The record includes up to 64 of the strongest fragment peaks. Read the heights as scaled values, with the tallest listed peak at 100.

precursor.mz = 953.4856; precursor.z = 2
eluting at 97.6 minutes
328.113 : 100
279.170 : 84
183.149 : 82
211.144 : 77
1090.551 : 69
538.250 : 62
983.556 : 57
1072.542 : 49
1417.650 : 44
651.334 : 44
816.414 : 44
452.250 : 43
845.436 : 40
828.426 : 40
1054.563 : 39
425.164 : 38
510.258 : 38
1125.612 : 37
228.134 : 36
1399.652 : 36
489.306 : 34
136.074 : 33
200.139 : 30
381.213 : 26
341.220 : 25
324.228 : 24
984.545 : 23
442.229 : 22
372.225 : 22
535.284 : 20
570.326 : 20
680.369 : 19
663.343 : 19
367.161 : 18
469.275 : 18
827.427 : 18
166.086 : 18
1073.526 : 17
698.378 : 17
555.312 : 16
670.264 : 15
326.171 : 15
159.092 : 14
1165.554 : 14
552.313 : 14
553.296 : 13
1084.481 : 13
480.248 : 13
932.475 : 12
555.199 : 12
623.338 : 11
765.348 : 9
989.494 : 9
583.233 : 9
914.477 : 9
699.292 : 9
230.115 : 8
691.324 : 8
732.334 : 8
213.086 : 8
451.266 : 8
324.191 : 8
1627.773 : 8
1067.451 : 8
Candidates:
1. QVLGATQFSGTPDDPIIF (0.99)
Mods: none; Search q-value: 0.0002; Species: Sordaria macrospora; Residues the ladder does not order: Q1-V2, G4-A5, P12-D14, P15-I16
Fragment matches:
328.113 : 100 = int. PDD
279.170 : 84 = y2
183.149 : 82 = int. PI-CO
211.144 : 77 = int. PI
1090.551 : 69 = b11
538.250 : 62 = int. PDDPI
983.556 : 57 = ?
1072.542 : 49 = b11-H2O
1417.650 : 44 = b14
651.334 : 44 = int. PDDPII
816.414 : 44 = y7
452.250 : 43 = b5-NH3
845.436 : 40 = b8
828.426 : 40 = b8-NH3
1054.563 : 39 = ?
425.164 : 38 = int. PDDP
510.258 : 38 = ?
1125.612 : 37 = ?
228.134 : 36 = b2
1399.652 : 36 = b14-H2O
489.306 : 34 = y4
136.074 : 33 = ?
200.139 : 30 = a2
381.213 : 26 = b4-NH3
341.220 : 25 = b3
324.228 : 24 = int. PII
984.545 : 23 = ?
442.229 : 22 = ?
372.225 : 22 = ?
535.284 : 20 = ?
570.326 : 20 = b6
680.369 : 19 = b7-H2O
663.343 : 19 = ?
367.161 : 18 = ?
469.275 : 18 = b5
827.427 : 18 = b8-H2O
166.086 : 18 = y1
1073.526 : 17 = b11-NH3
698.378 : 17 = b7
555.312 : 16 = ?
670.264 : 15 = ?
326.171 : 15 = int. DPI
159.092 : 14 = ?
1165.554 : 14 = ?
552.313 : 14 = b6-H2O
553.296 : 13 = b6-NH3
1084.481 : 13 = ?
480.248 : 13 = ?
932.475 : 12 = b9
555.199 : 12 = ?
623.338 : 11 = ?
765.348 : 9 = ?
989.494 : 9 = b10
583.233 : 9 = ?
914.477 : 9 = b9-H2O
699.292 : 9 = ?
230.115 : 8 = int. TQ
691.324 : 8 = ?
732.334 : 8 = ?
213.086 : 8 = int. PD
451.266 : 8 = b5-H2O
324.191 : 8 = b3-NH3
1627.773 : 8 = b16
1067.451 : 8 = ?

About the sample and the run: Organism(s): Sordaria macrospora. The sample: strain: R19027 (wild type); genotype: wild type; genome: PRJNA391581; material: mycelium; time: 7 days; medium: BMM liquid medium; method: trypsin digestion, pH 8. Enzyme used for proteolysis: trypsin.